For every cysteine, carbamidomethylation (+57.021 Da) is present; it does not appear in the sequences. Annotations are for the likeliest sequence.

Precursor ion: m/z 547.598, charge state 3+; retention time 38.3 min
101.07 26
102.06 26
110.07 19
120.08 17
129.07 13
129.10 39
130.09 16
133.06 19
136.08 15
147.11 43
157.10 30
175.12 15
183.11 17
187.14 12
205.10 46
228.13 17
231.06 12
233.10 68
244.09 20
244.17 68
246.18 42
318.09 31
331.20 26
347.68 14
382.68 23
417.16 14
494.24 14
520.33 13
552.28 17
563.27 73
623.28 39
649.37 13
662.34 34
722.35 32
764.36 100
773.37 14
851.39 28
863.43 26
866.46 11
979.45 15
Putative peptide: unidentified

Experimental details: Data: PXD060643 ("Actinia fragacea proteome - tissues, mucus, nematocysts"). Sample from Actinia fragacea. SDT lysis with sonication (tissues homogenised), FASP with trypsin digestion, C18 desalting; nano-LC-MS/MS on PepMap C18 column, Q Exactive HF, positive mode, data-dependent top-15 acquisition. Sample details: extract: SDT buffer protein extract, trypsin digest. Proteins were digested with trypsin. Fragmentation was carried out by HCD, with Q Exactive HF as the instrument.